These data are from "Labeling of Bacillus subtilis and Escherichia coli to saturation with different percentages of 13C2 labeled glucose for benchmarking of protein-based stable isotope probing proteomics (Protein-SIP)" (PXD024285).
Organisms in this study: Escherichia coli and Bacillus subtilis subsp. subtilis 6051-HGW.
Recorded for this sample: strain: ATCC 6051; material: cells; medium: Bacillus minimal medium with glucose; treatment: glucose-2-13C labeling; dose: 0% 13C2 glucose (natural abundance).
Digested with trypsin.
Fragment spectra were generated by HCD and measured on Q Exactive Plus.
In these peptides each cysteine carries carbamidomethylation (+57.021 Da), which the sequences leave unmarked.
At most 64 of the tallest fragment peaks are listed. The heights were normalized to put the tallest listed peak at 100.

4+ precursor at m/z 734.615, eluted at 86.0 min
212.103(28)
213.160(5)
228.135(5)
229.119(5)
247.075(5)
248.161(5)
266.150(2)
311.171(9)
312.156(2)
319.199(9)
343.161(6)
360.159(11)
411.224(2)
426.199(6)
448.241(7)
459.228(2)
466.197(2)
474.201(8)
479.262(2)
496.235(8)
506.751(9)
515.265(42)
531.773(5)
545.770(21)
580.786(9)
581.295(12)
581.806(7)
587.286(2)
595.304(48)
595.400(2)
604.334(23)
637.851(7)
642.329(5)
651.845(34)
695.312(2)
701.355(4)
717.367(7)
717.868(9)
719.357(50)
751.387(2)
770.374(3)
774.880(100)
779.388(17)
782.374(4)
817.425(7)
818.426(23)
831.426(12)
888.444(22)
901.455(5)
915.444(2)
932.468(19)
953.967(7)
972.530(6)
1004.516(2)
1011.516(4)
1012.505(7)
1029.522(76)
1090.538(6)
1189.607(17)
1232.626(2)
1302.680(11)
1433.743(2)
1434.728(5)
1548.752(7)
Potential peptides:
- IVEHYHPDVVIMDINMPNVN[Deamidated]GVEATK | high, 99%
Modified residues: deamidation on N20
Formula: C129H203N33O41S2
Calculated mass: 2934.4256 Da
Bonds covered: 20 of 25
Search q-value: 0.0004
Protein's organism: Bacillus subtilis
Measured neutral mass: 2934.431 Da
Order not shown by the fragments: I1-V2, E3-H4, P7-D8, G21-V22, T25-K26
Labelled peaks: 212.103 -> internal-PN; 213.160 -> b(2); 228.135 -> internal-IN; 229.119 -> internal-VE; 247.075 -> internal-MD; 248.161 -> y(2); 311.171 -> internal-PNV; 312.156 -> internal-PDV; 319.199 -> y(3); 343.161 -> internal-DIN; 360.159 -> internal-IMD; 411.224 -> internal-PDVV; 426.199 -> internal-PNVN[Deamidated]; 448.241 -> y(4); 459.228 -> internal-VIMD; 474.201 -> internal-MDIN; 479.262 -> b(4); 496.235 -> b(8) 2+; 506.751 -> y(10)-NH3 2+; 515.265 -> y(10) 2+; 545.770 -> b(9) 2+; 580.786 -> y(11) 2+; 595.304 -> b(10) 2+; 604.334 -> y(6); 642.329 -> b(5); 651.845 -> b(11) 2+; 717.367 -> b(12) 2+; 717.868 -> b(12) 2+ isotope; 719.357 -> y(7); 751.387 -> a(6); 774.880 -> b(13) 2+; 779.388 -> b(6); 818.426 -> y(8); 831.426 -> b(14) 2+; 888.444 -> b(15) 2+; 915.444 -> y(9)-NH3; 932.468 -> y(9); 953.967 -> b(16) 2+; 1011.516 -> y(10)-H2O; 1012.505 -> y(10)-NH3; 1029.522 -> y(10); 1090.538 -> b(9); 1189.607 -> b(10); 1302.680 -> b(11); 1548.752 -> b(13)